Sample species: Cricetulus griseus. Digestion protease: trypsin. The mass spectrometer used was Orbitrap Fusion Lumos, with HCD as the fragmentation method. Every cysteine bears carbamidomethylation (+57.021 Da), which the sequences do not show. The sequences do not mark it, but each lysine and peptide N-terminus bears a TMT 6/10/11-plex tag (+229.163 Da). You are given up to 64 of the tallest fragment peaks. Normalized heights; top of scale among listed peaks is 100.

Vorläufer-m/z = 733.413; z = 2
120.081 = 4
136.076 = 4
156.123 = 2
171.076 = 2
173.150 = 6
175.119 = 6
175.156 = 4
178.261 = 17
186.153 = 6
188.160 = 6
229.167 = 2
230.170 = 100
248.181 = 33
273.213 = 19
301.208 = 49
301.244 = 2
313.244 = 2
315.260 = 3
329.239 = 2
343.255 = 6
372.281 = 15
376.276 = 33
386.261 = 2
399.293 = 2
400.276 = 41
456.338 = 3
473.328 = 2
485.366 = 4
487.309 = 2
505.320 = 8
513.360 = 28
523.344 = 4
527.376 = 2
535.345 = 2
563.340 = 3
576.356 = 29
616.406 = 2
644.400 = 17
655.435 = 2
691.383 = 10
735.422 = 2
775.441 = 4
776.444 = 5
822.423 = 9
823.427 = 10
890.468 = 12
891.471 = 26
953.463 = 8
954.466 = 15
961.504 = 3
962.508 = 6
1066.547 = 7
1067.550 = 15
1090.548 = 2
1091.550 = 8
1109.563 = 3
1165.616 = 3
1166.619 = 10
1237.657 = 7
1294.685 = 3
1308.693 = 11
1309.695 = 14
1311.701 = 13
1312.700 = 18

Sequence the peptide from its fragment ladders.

A neutral mass of 1464.811 Da follows from the precursor at m/z 733.413 with charge 2+.

y ions, from the C-terminus, starting at water plus a proton (19.018):
y1 376.276: +357.258 = K(+229.16)
y2 505.320: +129.044 = E
y3 576.356: +71.036 = A
y4 691.383: +115.027 = D
y5 822.423: +131.040 = M
y6 953.463: +131.040 = M
y7 1066.547: +113.084 = L/I
y8 1165.616: +99.069 = V
From the last y ion to the intact peptide (MH+): 300.20 = A with the terminal +229.16

Starting from a proton (1.007), the b series reads from the N-terminus:
b1 301.208: +300.201 = A with the terminal +229.16
b2 400.276: +99.068 = V
b3 513.360: +113.084 = L/I
b4 644.400: +131.040 = M
b5 775.441: +131.041 = M
b6 890.468: +115.027 = D
b7 961.504: +71.036 = A
b8 1090.548: +129.044 = E
Step from the last b ion to MH+ less water: 357.26 = K(+229.16)

The peptide assignment is AVLMMDAEK, for which the calculated mass is 1464.809 Da. The steps do not tell L from I, so the letters chosen there are not shown by the ladders.

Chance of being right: 99%
Interpreted peaks:
230.170: tag ion
273.213: a(1)
301.208: b(1)
372.281: a(2)
376.276: y(1)
400.276: b(2)
485.366: a(3)
487.309: y(2)-H2O
505.320: y(2)
513.360: b(3)
576.356: y(3)
616.406: a(4)
644.400: b(4)
691.383: y(4)
775.441: b(5)
822.423: y(5)
890.468: b(6)
953.463: y(6)
961.504: b(7)
1066.547: y(7)
1090.548: b(8)
1165.616: y(8)